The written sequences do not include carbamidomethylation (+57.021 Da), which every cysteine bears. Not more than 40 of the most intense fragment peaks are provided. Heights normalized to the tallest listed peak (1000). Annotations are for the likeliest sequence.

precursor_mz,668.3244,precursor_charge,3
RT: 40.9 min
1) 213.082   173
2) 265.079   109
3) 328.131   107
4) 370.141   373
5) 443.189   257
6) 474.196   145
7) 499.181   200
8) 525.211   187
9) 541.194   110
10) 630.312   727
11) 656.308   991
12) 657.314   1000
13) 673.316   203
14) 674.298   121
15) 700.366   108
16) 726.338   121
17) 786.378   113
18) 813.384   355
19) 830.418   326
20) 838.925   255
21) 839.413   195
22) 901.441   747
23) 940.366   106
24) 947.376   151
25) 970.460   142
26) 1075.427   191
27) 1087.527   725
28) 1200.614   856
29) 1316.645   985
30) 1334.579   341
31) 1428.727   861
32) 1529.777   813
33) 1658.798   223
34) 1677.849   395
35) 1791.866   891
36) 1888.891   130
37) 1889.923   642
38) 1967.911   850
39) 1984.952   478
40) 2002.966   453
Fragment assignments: 474.196 [b4], 630.312 [y16+++], 813.384 [y7-NH3], 830.418 [y7], 838.925 [y14++], 901.441 [y8], 1087.527 [y9], 1200.614 [y10], 1428.727 [y12], 1529.777 [y13], 1791.866 [y15], 1888.891 [y16], 2002.966 [p]
Suggested sequence: NPDFTLDLWAPGDETRR
Chance of being right: 0.99
Alternatives: n/a
Molecular formula: C88H131N25O29; Precursor mass error: -1.5 ppm; Intensity explained: 45%; Bonds covered: 9 of 16; Species: Caulobacter vibrioides; Stretches of unproven order: L6-D7, P11-R17

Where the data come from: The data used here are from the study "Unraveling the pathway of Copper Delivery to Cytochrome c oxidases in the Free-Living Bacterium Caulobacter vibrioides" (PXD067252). Taxon: Caulobacter vibrioides NA1000. Recorded for this sample: strain: NA1000; material: whole cells. Cleaved with trypsin. Spectrometer: timsTOF Pro.